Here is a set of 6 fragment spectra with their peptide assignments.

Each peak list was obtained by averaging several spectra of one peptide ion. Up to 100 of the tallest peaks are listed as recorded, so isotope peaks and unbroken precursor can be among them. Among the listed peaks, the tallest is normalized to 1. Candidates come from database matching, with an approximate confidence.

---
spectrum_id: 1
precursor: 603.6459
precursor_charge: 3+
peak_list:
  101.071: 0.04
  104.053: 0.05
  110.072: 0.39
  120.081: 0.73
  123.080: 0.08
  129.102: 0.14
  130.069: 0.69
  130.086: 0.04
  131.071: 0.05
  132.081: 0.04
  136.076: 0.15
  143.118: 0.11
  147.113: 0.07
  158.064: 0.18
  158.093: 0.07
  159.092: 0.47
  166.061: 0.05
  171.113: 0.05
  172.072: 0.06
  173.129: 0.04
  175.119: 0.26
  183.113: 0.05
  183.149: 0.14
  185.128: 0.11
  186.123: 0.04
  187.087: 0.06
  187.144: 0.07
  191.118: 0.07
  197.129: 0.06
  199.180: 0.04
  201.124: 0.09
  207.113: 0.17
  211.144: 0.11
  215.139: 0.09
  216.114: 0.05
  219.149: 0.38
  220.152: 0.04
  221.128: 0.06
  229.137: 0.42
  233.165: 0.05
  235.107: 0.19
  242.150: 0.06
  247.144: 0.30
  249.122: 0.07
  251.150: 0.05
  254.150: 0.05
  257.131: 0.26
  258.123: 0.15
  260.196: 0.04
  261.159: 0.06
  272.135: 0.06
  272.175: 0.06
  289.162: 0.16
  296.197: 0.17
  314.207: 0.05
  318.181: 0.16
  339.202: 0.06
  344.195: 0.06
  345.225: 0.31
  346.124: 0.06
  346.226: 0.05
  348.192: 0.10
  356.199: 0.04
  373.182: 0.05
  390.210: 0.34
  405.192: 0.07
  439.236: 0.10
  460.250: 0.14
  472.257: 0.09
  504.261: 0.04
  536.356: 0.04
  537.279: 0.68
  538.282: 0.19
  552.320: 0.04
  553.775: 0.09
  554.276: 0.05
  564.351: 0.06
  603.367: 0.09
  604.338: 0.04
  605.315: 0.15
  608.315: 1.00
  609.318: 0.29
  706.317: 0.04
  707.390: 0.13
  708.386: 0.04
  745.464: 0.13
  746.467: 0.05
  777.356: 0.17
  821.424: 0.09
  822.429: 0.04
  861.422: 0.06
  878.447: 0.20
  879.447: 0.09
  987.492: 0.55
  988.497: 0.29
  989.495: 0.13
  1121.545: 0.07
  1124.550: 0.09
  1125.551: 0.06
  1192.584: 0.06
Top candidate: VFAWLAGWGNVAFTGGR
Confidence: 0.99
Modifications: none
Theoretical neutral mass: 1807.9158 Da
Species: Escherichia coli
Fragment annotation:
y1: 175.12
y3: 289.16
y4: 390.21
y5: 537.28
y6: 608.32
y7: 707.39
y8: 821.42
y9: 878.45
y11: 1121.55
y12: 1192.58
b2: 247.14
b3: 318.18
b4: 504.26
y1-NH3: 158.09
y3-NH3: 272.14
y4-NH3: 373.18
y9-NH3: 861.42
a2: 219.15
int VA-CO: 143.12
int VA: 171.11
int GN: 172.07
int LA: 185.13
int FT-CO: 221.13
int LAG: 242.15
int FT: 249.12
int AW: 258.12
int FAW: 405.19
immonium F: 120.08
immonium W: 159.09
a2 isotope: 220.15
y5 isotope: 538.28
y6 isotope: 609.32
y7 isotope: 708.39
y8 isotope: 822.43
y9 isotope: 879.45

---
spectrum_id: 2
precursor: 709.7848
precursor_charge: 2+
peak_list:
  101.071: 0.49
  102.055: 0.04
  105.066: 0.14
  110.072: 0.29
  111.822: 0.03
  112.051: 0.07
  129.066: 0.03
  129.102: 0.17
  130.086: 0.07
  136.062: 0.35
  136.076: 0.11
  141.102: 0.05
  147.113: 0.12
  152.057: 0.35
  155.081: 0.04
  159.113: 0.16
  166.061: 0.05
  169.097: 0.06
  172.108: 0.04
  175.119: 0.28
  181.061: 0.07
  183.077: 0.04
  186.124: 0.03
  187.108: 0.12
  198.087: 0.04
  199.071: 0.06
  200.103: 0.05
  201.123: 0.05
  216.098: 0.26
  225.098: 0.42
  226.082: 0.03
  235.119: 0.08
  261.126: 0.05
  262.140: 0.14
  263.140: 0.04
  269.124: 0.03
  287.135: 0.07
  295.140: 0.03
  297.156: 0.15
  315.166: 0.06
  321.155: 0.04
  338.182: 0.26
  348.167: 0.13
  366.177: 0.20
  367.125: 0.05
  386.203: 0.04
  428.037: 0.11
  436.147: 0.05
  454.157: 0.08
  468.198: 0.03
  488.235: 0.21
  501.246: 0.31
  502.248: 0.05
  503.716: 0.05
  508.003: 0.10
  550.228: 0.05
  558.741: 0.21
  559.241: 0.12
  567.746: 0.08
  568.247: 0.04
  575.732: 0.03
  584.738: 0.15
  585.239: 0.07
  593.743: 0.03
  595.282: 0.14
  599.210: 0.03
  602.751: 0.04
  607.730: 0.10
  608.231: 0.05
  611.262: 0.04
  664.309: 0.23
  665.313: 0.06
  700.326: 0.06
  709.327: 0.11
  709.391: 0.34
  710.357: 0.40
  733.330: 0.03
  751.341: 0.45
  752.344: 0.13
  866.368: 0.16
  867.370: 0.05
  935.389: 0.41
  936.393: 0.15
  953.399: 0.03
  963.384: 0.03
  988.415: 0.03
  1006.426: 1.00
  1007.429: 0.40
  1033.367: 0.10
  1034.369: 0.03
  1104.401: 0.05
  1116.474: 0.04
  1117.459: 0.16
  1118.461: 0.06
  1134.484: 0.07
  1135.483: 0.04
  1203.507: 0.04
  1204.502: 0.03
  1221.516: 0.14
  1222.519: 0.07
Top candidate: VSQAS(ph)DSYYYR
Confidence: 0.99
Modifications: phosphorylation on S5
Theoretical neutral mass: 1417.5551 Da
Species: Escherichia coli
Fragment annotation:
y1: 175.12
y2: 338.18
y3: 501.25
y4: 664.31
y5: 751.34
y6: 866.37
y7: 1033.37
y8: 1104.40
b2: 187.11
b3: 315.17
b4: 386.20
y2-NH3: 321.16
y5-H2O: 733.33
y7-H3PO4: 935.39
y7-H3PO4 2+: 468.20
y8-H3PO4: 1006.43
y8-H3PO4 2+: 503.72
y9-H3PO4: 1134.48
y9-H3PO4 2+: 567.75
y9-H2O 2+: 607.73
y10-H3PO4: 1221.52
y10-H3PO4 2+: 611.26
b2-H2O: 169.10
b3-H2O: 297.16
a2: 159.11
int QA-CO: 172.11
int SQ-H2O: 198.09
int QA: 200.10
int SQ: 216.10
int SQA-H2O: 269.12
int SQA: 287.14
immonium Q: 101.07
immonium Y: 136.08
y3 isotope: 502.25
y9-H3PO4 2+ isotope: 568.25
y9-H2O 2+ isotope: 608.23
y4 isotope: 665.31
y5 isotope: 752.34
y6 isotope: 867.37
y7-H3PO4 isotope: 936.39
y8-H3PO4 isotope: 1007.43
y7 isotope: 1034.37
y9-H3PO4 isotope: 1135.48
y10-H3PO4 isotope: 1222.52

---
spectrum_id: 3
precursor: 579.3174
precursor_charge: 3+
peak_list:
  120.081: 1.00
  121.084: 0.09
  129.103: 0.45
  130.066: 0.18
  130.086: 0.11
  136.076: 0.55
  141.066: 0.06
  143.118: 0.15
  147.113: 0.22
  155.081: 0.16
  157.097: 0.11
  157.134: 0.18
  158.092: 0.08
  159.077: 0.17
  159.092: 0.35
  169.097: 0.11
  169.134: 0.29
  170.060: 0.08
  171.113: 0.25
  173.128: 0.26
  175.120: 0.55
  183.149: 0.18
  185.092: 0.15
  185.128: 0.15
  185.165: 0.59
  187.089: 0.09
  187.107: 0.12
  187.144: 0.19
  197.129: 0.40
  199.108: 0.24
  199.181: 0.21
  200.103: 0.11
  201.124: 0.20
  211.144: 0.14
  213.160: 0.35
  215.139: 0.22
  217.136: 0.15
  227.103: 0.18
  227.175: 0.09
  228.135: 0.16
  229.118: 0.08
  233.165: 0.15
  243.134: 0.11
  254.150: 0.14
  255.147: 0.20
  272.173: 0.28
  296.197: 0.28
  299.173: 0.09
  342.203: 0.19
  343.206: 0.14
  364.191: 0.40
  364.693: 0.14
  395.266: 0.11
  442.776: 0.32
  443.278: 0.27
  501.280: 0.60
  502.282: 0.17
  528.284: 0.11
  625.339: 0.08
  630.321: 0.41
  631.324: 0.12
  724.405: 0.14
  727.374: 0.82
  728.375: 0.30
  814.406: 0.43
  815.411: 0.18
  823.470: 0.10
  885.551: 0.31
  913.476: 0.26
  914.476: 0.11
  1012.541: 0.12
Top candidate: VLEWPVVVSPEGTAPR
Confidence: 0.99
Modifications: none
Theoretical neutral mass: 1734.9305 Da
Species: Escherichia coli
Fragment annotation:
y1: 175.12
y2: 272.17
y5: 501.28
y6: 630.32
y7: 727.37
y7 2+: 364.19
y8: 814.41
y9: 913.48
y10: 1012.54
b2: 213.16
b3: 342.20
b4: 528.28
b5: 625.34
b6: 724.41
b7: 823.47
y1-NH3: 158.09
y2-NH3: 255.15
a2: 185.17
int GT-H2O: 141.07
int SP-CO: 157.10
int GT: 159.08
int AP: 169.10
int PV-CO: 169.13
int SP: 185.09
int VS: 187.11
int PV: 197.13
int PE-CO: 199.11
int LE-CO: 215.14
int PE: 227.10
int LE: 243.13
int PVV: 296.20
int PVVV: 395.27
immonium W: 159.09
y7 2+ isotope: 364.69
y5 isotope: 502.28
y6 isotope: 631.32
y7 isotope: 728.38
y8 isotope: 815.41
y9 isotope: 914.48

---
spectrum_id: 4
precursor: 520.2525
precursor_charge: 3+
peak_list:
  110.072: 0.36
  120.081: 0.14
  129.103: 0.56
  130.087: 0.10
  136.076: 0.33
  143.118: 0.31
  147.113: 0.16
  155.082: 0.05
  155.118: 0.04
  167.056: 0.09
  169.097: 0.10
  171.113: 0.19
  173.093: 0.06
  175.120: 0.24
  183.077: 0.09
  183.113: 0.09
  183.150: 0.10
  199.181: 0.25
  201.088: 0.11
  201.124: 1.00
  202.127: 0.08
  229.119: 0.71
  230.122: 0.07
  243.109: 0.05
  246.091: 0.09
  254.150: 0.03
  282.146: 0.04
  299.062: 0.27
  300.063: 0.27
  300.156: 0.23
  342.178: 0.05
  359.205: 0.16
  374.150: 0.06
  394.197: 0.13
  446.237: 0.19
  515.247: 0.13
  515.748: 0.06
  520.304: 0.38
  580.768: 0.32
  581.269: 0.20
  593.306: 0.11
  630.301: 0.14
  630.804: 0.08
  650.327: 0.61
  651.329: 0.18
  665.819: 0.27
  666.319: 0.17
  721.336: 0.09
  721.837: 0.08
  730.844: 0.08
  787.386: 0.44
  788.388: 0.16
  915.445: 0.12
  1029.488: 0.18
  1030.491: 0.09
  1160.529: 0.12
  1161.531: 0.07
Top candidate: VEAVMNQHGFSPSR
Confidence: 0.99
Modifications: none
Theoretical neutral mass: 1557.7358 Da
Species: Escherichia coli
Fragment annotation:
y1: 175.12
y3: 359.21
y4: 446.24
y5: 593.31
y6: 650.33
y7: 787.39
y7 2+: 394.20
y8: 915.45
y9: 1029.49
y9 2+: 515.25
y10: 1160.53
y10 2+: 580.77
y11 2+: 630.30
y12 2+: 665.82
b2: 229.12
b3: 300.16
y3-NH3: 342.18
y13-H2O 2+: 721.34
b3-H2O: 282.15
a2: 201.12
int AV-CO: 143.12
int AV: 171.11
int EA-CO: 173.09
int EA-H2O: 183.08
int EA: 201.09
int NQ: 243.11
int MN: 246.09
int MNQ: 374.15
immonium H: 110.07
immonium F: 120.08
a2 isotope: 202.13
b2 isotope: 230.12
y9 2+ isotope: 515.75
y10 2+ isotope: 581.27
y11 2+ isotope: 630.80
y6 isotope: 651.33
y12 2+ isotope: 666.32
y13-H2O 2+ isotope: 721.84
y7 isotope: 788.39
y9 isotope: 1030.49
y10 isotope: 1161.53

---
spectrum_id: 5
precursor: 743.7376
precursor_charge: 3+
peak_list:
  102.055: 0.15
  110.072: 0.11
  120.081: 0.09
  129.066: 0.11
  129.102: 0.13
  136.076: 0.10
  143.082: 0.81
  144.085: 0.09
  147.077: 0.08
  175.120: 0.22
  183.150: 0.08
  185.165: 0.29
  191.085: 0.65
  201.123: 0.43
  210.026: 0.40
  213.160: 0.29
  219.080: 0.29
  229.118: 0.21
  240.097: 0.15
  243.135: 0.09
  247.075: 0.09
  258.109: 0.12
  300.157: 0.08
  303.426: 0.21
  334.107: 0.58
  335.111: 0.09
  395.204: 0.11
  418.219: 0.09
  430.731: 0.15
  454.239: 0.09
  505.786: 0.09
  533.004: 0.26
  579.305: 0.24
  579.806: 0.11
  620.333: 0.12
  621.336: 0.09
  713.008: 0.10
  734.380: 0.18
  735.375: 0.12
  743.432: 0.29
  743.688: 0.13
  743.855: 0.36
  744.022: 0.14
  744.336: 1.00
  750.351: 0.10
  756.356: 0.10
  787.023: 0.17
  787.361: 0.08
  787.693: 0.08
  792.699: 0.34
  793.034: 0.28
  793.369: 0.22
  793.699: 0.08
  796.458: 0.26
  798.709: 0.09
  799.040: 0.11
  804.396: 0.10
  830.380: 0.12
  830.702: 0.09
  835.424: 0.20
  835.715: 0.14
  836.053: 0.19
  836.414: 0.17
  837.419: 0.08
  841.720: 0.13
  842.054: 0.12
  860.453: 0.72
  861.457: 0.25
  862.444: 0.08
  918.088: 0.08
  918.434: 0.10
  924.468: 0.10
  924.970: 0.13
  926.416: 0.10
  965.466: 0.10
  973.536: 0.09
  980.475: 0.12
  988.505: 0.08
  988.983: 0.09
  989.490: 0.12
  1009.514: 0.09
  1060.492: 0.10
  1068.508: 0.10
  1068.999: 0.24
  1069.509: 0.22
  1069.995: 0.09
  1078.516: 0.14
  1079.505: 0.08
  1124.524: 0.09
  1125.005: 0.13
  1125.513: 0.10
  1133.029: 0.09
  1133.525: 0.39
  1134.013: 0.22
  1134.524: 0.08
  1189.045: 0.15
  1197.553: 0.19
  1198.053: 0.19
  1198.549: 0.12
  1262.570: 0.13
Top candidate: VLVNDKGGNLM(ox)VLPLDQM(ox)LK
Confidence: 0.90
Modifications: oxidation on M11 and oxidation on M18
Theoretical neutral mass: 2228.1909 Da
Species: Escherichia coli
Fragment annotation:
y7: 860.45
y7 2+: 430.73
y8: 973.54
b2: 213.16
b10 2+: 505.79
b11 2+: 579.31
y1-H2O: 129.10
y7-CH4SO: 796.46
a2: 185.17
b11 2+ isotope: 579.81
y7 isotope: 861.46

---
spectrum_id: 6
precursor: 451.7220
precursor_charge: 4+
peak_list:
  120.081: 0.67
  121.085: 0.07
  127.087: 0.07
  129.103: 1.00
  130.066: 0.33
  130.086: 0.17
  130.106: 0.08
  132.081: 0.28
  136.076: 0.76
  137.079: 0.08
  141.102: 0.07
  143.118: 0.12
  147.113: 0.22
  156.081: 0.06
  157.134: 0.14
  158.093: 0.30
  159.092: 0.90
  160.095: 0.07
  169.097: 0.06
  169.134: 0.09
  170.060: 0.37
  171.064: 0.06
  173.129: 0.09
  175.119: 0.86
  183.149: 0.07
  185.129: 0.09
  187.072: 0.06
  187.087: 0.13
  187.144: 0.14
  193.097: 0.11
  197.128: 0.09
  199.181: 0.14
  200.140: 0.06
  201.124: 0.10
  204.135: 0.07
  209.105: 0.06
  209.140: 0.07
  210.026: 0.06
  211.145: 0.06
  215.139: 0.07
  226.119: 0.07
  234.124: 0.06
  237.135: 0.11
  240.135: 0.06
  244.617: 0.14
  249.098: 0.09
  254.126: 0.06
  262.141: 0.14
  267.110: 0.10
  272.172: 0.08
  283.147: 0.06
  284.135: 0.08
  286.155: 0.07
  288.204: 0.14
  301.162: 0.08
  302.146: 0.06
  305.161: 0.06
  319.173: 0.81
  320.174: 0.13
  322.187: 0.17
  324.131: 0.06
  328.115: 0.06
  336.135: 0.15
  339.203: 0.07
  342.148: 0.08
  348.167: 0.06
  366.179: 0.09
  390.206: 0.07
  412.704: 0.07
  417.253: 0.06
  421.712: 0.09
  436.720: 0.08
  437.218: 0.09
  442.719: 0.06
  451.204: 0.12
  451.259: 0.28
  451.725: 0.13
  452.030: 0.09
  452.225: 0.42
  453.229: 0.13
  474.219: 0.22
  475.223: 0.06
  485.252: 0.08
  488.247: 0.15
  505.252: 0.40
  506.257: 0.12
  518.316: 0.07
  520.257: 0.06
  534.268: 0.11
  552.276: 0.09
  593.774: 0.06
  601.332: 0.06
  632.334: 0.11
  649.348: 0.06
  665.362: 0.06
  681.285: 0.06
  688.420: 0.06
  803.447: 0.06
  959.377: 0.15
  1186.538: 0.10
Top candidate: VKVEHADEYDLWGSR
Confidence: 0.98
Modifications: none
Theoretical neutral mass: 1802.8588 Da
Species: Escherichia coli
Fragment annotation:
y1: 175.12
y3: 319.17
y4: 505.25
b7 2+: 390.21
b10: 1186.54
b10 2+: 593.77
y1-NH3: 158.09
y3-H2O: 301.16
y3-NH3: 302.15
y4-NH3 2+: 244.62
b2-NH3: 211.15
prec 4+: 451.73
int HAD: 324.13
int VEH-H2O: 348.17
int VEH: 366.18
int VEHA: 437.22
immonium Y: 136.08
immonium W: 159.09
immonium Y isotope: 137.08
immonium W isotope: 160.10
y3 isotope: 320.17
y4 isotope: 506.26

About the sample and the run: Sample organism: Escherichia coli. Fragmentation: HCD.